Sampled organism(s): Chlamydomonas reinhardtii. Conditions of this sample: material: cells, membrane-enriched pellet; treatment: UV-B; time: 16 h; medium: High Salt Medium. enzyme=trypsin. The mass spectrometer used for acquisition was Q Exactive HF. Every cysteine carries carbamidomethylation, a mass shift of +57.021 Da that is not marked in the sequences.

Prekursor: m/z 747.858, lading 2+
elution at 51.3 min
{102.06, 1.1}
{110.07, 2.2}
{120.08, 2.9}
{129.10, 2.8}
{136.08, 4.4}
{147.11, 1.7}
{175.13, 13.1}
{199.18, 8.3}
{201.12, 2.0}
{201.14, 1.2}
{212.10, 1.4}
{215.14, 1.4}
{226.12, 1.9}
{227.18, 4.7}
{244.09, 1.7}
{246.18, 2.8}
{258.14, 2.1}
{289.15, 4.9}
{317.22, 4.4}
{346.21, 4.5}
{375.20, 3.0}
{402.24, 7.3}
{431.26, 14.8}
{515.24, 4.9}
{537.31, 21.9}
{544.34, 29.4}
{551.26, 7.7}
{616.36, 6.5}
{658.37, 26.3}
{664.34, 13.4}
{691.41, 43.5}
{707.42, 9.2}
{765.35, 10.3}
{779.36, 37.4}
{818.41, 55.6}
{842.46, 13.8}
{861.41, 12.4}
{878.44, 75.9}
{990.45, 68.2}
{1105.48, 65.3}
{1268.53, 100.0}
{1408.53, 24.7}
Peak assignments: 658.37: y5; 818.41: y6; 990.45: y8; 1105.48: y9; 1268.53: y10; 227.18: b2; 199.18: a2; 136.08: immonium Y
Candidate: LLYDGDCPLCLR [90%]
PTMs: only the fixed ones | Elemental formula: C64H103N17O20S2 | Intensity explained: 46% | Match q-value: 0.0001 | Organism: Chlamydomonas reinhardtii